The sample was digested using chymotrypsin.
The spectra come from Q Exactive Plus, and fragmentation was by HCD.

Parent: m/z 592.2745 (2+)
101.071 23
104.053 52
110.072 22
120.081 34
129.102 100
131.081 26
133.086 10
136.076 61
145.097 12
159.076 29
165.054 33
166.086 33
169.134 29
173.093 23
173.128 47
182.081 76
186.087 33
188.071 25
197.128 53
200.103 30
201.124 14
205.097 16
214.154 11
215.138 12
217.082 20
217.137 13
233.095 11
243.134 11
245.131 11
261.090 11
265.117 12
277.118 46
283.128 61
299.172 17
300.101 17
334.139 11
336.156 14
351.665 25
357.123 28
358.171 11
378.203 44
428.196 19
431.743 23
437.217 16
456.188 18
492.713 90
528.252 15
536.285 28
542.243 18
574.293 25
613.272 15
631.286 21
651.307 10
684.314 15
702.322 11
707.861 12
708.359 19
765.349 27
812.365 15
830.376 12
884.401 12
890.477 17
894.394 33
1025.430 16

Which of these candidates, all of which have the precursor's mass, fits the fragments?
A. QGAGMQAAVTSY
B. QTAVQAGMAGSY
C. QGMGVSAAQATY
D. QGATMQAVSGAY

Answer: C, QGMGVSAAQATY.

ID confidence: 0.99
Fragment matches: 182.081 is y1, 283.128 is y2, 136.076 is imm(Y), 104.053 is imm(M), 186.087 is b2, 357.123 is b4-17, 101.071 is a1, 631.286 is b7, 542.243 is b6-18, 456.188 is b5-17, 300.101 is b3-17, 613.272 is b7-18, 812.365 is b9-18, 684.314 is b8-18, 336.156 is y3-18, 265.117 is y2-18, 830.376 is b9, 702.322 is b8, 358.171 is internal SAAQ